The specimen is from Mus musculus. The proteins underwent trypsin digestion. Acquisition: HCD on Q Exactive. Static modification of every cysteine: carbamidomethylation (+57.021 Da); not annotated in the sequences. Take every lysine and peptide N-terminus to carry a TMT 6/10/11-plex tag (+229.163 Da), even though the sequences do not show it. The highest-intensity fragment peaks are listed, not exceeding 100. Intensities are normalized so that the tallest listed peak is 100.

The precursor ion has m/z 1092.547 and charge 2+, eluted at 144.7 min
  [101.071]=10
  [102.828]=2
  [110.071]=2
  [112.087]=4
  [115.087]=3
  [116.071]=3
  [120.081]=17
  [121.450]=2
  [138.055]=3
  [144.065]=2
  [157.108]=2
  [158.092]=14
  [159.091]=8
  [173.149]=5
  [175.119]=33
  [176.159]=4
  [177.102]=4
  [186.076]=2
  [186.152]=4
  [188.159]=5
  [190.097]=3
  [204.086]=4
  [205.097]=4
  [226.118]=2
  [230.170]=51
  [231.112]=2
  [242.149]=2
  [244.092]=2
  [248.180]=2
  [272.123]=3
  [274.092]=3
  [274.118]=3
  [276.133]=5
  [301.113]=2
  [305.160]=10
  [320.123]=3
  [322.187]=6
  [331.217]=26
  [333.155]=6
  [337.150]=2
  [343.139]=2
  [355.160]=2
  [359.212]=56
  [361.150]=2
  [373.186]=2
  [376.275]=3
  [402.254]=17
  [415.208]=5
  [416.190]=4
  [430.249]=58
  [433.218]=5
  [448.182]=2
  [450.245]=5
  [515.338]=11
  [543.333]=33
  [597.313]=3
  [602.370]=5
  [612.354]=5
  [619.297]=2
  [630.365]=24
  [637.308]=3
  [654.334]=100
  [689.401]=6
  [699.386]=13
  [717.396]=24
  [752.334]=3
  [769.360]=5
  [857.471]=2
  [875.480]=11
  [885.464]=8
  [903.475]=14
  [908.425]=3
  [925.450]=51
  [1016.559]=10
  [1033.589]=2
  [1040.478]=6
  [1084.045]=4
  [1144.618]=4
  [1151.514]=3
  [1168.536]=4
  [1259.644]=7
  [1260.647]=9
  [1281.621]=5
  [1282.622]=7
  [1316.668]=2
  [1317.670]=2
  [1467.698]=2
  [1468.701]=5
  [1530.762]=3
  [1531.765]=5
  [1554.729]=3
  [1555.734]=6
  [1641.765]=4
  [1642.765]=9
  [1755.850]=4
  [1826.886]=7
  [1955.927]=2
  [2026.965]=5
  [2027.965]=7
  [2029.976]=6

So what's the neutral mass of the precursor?
2183.079 Da, calculated as (m/z − 1.00728) × 2.

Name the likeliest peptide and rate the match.
EALSSWLQDGVDGFQFR [confident]

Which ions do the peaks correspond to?
y1 = 175.119 | y2 = 322.187 | y3 = 450.245 | y4 = 597.313 | y5 = 654.334 | y6 = 769.360 | y8 = 925.450 | y9 = 1040.478 | y10 = 1168.536 | y11 = 1281.621 | y12 = 1467.698 | y13 = 1554.729 | y14 = 1641.765 | b1 = 359.212 | b2 = 430.249 | b3 = 543.333 | b4 = 630.365 | b5 = 717.396 | b6 = 903.475 | b7 = 1016.559 | b8 = 1144.618 | b9 = 1259.644 | b10 = 1316.668 | b12 = 1530.762 | y1-H2O = 157.108 | y1-NH3 = 158.092 | y2-NH3 = 305.160 | y3-NH3 = 433.218 | y5-NH3 = 637.308 | y6-NH3 = 752.334 | y8-NH3 = 908.425 | y10-NH3 = 1151.514 | b4-H2O = 612.354 | b5-H2O = 699.386 | b6-H2O = 885.464 | a1 = 331.217 | a2 = 402.254 | a3 = 515.338 | a4 = 602.370 | a5 = 689.401 | a6 = 875.480 | int GF-CO = 177.102 | int GF = 205.097 | int LQ = 242.149 | int QD = 244.092 | int DGV = 272.123 | int SW = 274.118 | int FQ = 276.133 | int QDG = 301.113 | int DGF = 320.123 | int GFQ = 333.155 | int SSW-H2O = 343.139 | int SSW = 361.150 | int DGFQ = 448.182 | Imm-Q = 101.071 | Imm-R-NH3 = 112.087 | Imm-F = 120.081 | Imm-W = 159.091 | intact tag = 230.170 | b9 isotope = 1260.647 | y11 isotope = 1282.622 | b10 isotope = 1317.670 | b12 isotope = 1531.765

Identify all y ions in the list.
y1, y2, y3, y4, y5, y6, y8, y9, y10, y11, y12, y13 and y14.

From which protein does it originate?
Amino acid transporter heavy chain SLC3A2 (Slc3a2, P10852), residues 226 to 242.

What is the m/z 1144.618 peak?
m/z 1144.618 corresponds to b8, i.e. the first 8 residues (EALSSWLQ), charge 1+.

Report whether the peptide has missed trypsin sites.
No, none.